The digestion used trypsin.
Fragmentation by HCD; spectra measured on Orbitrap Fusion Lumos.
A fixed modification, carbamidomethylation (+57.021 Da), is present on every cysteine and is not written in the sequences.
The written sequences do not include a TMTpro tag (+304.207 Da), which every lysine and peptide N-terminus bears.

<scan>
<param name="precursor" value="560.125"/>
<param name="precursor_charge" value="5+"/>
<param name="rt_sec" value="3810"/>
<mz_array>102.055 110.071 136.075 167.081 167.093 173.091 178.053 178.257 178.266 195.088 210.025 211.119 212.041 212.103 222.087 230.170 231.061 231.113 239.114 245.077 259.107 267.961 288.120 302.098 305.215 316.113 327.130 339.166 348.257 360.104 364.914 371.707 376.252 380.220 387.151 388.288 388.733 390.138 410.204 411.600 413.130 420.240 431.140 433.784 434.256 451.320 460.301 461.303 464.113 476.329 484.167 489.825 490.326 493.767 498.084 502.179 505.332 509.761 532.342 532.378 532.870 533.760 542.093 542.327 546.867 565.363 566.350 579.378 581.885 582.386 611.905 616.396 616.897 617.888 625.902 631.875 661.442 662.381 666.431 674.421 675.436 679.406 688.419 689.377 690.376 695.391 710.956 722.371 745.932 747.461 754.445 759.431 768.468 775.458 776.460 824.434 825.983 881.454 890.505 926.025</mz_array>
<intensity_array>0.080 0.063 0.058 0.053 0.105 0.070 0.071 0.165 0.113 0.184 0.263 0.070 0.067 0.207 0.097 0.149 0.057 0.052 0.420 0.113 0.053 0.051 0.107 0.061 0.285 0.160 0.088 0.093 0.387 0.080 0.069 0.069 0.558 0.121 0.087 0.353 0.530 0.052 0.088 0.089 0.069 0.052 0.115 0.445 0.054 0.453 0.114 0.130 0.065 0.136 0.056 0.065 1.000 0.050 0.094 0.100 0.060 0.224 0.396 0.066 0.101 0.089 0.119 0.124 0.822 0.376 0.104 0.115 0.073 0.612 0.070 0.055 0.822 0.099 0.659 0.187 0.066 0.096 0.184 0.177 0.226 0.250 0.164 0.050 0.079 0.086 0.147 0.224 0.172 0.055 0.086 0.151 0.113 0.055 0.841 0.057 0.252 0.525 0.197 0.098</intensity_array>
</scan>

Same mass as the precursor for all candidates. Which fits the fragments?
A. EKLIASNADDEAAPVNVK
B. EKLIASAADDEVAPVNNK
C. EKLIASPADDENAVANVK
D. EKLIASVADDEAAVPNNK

Option: D; peptide: EKLIASVADDEAAVPNNK. Number of matched b and y ions: 7 for A, 11 for B, 8 for C and 17 for D.

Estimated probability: 0.99
Fragment annotation:
451.32: y1
565.36: y2
679.41: y3
776.46: y4
388.73: y4++
434.26: b1
433.78: b2++
490.33: b3++
546.87: b4++
582.39: b5++
625.90: b6++
675.44: b7++
710.96: b8++
768.47: b9++
825.98: b10++
890.51: b11++
926.03: b12++
662.38: y3-NH3
759.43: y4-NH3
380.22: y4-NH3++
616.90: b6-H2O++
666.43: b7-H2O++
212.10: PN internal
231.06: DD internal
245.08: DE internal
302.10: ADD internal
316.11: DEA internal
360.10: DDE internal
387.15: DEAA internal
431.14: ADDE internal
102.06: imm(E)
305.22: intact tag